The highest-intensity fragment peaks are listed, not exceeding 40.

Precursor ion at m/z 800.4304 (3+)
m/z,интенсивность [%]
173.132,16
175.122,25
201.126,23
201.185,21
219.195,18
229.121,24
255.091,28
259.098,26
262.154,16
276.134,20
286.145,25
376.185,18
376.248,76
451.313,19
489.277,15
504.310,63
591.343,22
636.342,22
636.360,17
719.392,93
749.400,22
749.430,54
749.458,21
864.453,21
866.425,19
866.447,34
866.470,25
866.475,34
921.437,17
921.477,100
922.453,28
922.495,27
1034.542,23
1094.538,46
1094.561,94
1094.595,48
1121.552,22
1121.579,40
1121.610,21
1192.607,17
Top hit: (itraq8)-AQSQFLDLASIGDLFQVSR (confidence 99%)
PTMs: an iTRAQ 8-plex tag on the N-terminus; Molecular formula: C100[13C]7H171N28[15N]O33; Precursor mass error: -4.4 ppm; Share of listed intensity explained: 51%; Cleavages seen: 15 of 18; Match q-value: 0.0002; Taxon: Arachis hypogaea; Neutral mass: 2398.269 Da; Order not shown by the fragments: L6-D7, L8-A9, Q16-V17
Assigned peaks: 175.122 y1; 262.154 y2; 276.134 QF internal; 376.185 FLD internal; 376.248 b1; 489.277 y4; 504.310 b2; 591.343 b3; 636.342 y5; 719.392 b4; 749.430 y6; 864.453 y7; 866.470 b5; 921.477 y8; 1034.542 y9; 1094.595 b7; 1121.610 y10

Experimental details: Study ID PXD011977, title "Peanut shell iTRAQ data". Sample: Arachis hypogaea. Conditions of this sample: run type: fraction series; material: shell; extract: high-pH reversed-phase peptide fraction; itraq channels: mixed treatment conditions. Enzyme used for proteolysis: trypsin. The spectra were recorded on TripleTOF 5600.